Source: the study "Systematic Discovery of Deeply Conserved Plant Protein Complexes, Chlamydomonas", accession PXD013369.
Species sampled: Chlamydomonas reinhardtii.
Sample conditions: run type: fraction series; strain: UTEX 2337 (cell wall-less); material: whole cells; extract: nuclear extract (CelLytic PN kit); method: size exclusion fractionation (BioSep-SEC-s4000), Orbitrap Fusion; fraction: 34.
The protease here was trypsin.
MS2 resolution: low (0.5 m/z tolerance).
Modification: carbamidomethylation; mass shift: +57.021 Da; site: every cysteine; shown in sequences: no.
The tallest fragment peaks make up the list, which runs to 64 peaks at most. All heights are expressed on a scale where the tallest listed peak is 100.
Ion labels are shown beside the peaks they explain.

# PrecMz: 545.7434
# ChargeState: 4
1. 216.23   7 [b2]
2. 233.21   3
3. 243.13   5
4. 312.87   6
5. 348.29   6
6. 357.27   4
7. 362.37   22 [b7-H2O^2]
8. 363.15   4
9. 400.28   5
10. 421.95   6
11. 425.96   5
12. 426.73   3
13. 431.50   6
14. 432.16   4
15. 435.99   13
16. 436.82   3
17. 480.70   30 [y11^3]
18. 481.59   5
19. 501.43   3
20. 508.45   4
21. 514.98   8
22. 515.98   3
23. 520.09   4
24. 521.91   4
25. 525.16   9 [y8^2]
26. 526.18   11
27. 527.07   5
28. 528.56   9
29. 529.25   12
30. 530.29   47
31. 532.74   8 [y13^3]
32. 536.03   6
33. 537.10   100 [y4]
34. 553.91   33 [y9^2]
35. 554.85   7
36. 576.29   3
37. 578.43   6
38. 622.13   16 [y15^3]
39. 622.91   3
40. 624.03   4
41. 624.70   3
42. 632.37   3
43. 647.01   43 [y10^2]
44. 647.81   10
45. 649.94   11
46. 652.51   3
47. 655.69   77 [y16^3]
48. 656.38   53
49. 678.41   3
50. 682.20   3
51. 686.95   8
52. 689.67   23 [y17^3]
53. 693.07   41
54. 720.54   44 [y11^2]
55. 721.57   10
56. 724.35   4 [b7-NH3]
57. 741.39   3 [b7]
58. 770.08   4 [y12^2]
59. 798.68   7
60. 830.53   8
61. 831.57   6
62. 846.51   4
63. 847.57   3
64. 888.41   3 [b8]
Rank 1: NTTMHGVFWGSYMMHQPR (99%)
Molecular formula: C96H138N28O25S3
Calculated monoisotopic mass: 2178.9550 Da
Error: -4.8 ppm
Bond coverage: 10 of 17
Organism: Chlamydomonas reinhardtii
Observed mass: 2178.944 Da